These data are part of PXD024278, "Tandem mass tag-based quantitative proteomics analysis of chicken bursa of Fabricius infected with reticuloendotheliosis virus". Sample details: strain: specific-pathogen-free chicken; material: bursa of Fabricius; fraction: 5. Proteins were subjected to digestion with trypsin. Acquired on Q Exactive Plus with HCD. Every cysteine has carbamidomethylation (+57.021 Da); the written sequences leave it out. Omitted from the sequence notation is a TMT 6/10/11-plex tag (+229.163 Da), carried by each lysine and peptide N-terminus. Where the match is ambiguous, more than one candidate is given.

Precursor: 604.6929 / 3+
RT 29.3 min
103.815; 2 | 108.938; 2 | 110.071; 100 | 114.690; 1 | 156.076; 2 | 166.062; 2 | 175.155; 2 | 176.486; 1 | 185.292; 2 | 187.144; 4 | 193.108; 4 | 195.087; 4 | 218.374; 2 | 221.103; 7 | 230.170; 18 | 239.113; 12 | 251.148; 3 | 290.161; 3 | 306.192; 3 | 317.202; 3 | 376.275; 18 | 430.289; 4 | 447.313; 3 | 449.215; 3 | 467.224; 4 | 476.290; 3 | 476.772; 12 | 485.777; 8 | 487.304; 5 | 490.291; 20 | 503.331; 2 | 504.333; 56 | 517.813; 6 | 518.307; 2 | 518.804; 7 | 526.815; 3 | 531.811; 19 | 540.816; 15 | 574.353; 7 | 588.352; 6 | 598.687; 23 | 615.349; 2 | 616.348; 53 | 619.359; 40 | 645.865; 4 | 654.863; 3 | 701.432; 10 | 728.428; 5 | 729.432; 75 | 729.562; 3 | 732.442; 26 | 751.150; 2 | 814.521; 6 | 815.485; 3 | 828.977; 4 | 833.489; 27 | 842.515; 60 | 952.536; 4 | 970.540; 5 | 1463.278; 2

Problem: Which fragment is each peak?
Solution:
376.28  y(1)
447.31  y(2)
504.33  y(3)
619.36  y(4)
732.44  y(5)
833.49  y(6)
970.54  y(7)
485.78  y(7)(2+)
317.20  b(1)
430.29  b(2)
487.30  b(3)
616.35  b(4)
729.43  b(5)
842.52  b(6)
490.29  b(7)(2+)
540.82  b(8)(2+)
654.86  b(10)(2+)
815.49  y(6)-H2O
952.54  y(7)-H2O
476.77  y(7)-H2O(2+)
531.81  b(8)-H2O(2+)
588.35  b(9)-H2O(2+)
645.87  b(10)-H2O(2+)
701.43  a(5)
814.52  a(6)
598.69  parent-H2O(3+)
221.10  internal HT-H2O
239.11  internal HT
251.15  internal IH
467.22  internal HTLN(+0.98)
110.07  imm. H
230.17  whole tag

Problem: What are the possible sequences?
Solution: SLGELIHTLN(+0.98)GAK, probability 0.99

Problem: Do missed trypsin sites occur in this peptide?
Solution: Zero missed sites.

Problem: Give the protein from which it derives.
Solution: Triosephosphate isomerase (TPI1, P00940), residues 20 to 32.

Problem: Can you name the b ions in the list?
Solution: b1, b2, b3, b4, b5, b6, b7, b8 and b10.

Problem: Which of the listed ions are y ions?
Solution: y1, y2, y3, y4, y5, y6 and y7.